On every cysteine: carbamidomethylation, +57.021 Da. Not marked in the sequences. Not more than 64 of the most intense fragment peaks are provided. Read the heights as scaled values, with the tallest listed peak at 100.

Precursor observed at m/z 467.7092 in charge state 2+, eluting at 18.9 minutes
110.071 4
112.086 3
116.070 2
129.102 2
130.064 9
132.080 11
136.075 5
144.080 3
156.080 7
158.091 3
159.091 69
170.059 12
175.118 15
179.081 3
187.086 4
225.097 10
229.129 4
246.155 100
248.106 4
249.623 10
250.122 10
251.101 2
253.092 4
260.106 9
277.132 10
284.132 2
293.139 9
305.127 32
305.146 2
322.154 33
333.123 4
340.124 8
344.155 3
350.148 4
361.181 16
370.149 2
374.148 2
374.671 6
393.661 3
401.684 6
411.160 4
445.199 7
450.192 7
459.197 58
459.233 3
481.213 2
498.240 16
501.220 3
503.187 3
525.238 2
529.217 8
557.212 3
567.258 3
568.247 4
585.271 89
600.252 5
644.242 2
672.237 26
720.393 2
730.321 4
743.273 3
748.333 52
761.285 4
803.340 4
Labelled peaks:
110.071	imm. H
112.086	imm. R-NH3
136.075	imm. Y
158.091	y1-NH3
159.091	imm. W
175.118	y1
225.097	SH internal
229.129	y2-NH3
246.155	y2
249.623	y4^2
251.101	YS internal
253.092	HD internal
284.132	y5-H2O^2
293.139	y5^2
322.154	a2
340.124	SHD internal
344.155	y3-NH3
350.148	b2
361.181	y3
374.671	y6^2
411.160	SHDA internal
459.197	p-NH3^2
481.213	y4-NH3
498.240	y4
503.187	YSHD internal
567.258	y5-H2O
568.247	y5-NH3
585.271	y5
730.321	y6-H2O
748.333	y6
Best hit: WYSHDAR [high]
Mods: none
Explained intensity: 71%
Bond coverage: 6 of 6
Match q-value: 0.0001
From protein: Transcriptional regulator, LysR family (Fjoh_0758, A5FLW8)
Position in protein: 194-200
Observed mass: 933.404 Da
Residues the ladder does not order: none

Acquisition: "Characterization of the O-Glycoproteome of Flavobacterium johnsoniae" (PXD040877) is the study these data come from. Biological source: Flavobacterium johnsoniae UW101. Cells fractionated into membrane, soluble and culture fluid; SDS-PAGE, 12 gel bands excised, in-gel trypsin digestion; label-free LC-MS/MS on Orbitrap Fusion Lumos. Conditions of this sample: strain: UW101; material: soluble fraction; extract: SDS-PAGE gel bands, trypsin digest. Protein cleavage by trypsin. Measured on Orbitrap Fusion Lumos.